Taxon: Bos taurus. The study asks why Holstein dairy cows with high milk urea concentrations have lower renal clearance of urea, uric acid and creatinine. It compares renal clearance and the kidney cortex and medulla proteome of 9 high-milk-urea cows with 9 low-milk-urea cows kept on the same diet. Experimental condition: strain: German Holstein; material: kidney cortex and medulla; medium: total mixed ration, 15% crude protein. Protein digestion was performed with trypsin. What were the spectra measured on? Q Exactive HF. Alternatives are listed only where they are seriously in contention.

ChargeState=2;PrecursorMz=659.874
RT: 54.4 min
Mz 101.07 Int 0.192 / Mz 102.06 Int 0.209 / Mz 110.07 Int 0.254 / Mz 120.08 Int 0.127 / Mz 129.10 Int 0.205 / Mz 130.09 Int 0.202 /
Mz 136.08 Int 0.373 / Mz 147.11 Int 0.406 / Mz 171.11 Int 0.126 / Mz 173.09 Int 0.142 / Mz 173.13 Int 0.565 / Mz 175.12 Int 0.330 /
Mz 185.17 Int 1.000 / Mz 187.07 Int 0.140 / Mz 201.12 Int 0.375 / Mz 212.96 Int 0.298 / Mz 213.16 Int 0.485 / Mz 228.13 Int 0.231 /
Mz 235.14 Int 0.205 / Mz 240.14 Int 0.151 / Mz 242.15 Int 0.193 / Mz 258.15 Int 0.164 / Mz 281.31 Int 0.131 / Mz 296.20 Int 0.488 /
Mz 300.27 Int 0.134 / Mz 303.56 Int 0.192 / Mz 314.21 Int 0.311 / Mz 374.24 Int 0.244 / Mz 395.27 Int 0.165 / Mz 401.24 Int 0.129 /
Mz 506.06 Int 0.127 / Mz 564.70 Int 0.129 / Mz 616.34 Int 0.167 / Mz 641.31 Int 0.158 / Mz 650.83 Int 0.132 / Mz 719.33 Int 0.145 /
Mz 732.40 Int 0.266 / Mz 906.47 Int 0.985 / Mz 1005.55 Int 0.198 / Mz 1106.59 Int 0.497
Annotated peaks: 185.17 (a(2)), 906.47 (y(9)), 173.13 (internal-TV-CO), 1106.59 (y(11)), 296.20 (b(3)-H2O), 213.16 (b(2)), 147.11 (y(1)), 201.12 (internal-TV), 314.21 (b(3)), 732.40 (y(7)), 374.24 (y(3)), 228.13 (internal-VQ), 129.10 (y(1)-H2O), 130.09 (y(1)-NH3), 1005.55 (y(10)), 101.07 (imm Q), 395.27 (b(4)-H2O), 258.15 (y(2)-NH3), 401.24 (internal-ITVS)
Top candidate: VITVSSGGMLVQK - 99%
Molecular formula: C57H103N15O18S
Monoisotopic mass: 1317.7326 Da
Bonds covered: 6 of 12
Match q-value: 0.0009
Source protein: Dehydrogenase/reductase SDR family member 12 (DHRS12, A6QP05)
Taxon: Bos taurus
Precursor neutral mass: 1317.733 Da
Order taken from the database: V1-I2, G7-L10, V11-Q12